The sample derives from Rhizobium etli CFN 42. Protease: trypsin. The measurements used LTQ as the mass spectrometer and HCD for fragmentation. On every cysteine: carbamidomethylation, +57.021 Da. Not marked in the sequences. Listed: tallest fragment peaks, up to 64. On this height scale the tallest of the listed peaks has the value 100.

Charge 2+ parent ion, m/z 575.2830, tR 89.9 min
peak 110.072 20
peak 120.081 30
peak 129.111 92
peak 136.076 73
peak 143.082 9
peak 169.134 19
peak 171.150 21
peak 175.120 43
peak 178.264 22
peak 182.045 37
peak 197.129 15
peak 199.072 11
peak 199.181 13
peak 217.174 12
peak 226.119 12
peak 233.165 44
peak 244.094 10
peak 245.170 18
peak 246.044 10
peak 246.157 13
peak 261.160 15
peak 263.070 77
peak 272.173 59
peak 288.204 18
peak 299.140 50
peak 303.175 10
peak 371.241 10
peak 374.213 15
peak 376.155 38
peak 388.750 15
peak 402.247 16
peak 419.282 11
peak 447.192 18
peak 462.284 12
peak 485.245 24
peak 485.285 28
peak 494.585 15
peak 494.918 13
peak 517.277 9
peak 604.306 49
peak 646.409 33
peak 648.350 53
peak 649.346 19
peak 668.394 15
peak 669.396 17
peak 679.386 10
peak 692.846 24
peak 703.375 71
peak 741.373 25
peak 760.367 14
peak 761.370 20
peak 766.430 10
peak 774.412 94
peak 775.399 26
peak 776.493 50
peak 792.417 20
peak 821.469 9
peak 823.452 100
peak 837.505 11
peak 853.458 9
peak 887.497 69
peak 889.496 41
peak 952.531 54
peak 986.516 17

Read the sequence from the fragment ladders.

For the precursor at m/z 575.2830 in charge state 2+, the neutral mass is 1148.551 Da.

y ions, from the C-terminus, starting at water plus a proton (19.018):
y1 175.120: +156.102 = R
y2 288.204: +113.084 = L/I
y3 402.247: +114.043 = N
y4 517.277: +115.030 = D
y5 604.306: +87.029 = S
y6 703.375: +99.069 = V
y7 774.412: +71.037 = A
y8 887.497: +113.085 = L/I
MH+ minus the last y ion: 262.06 = possibly D + M(+15.99), or M + M (order not shown)

The b ladder begins at 1.007 (a proton) and is read from the N-terminus:
b2 263.070: +262.063 = possibly D + M(+15.99), or M + M (order not shown)
b3 376.155: +113.085 = L/I
b4 447.192: +71.037 = A

Sequence with mass gaps: [262.063 Da]LAVSDNLR. L stands for leucine or isoleucine, which have the same mass.

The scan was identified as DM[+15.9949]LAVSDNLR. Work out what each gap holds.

The gap of 262.063 is DM[+15.9949], calculated 262.062.
Calculated mass 1148.550 Da; observed 1148.551 Da.

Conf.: 99%
Matched peaks: y1+ 175.120, b2-CH4SO+ 199.072, b2+ 263.070, y2+ 288.204, b3+ 376.155, y3+ 402.247, b4+ 447.192, y4+ 517.277, y5+ 604.306, y6+ 703.375, y7+ 774.412, y8+ 887.497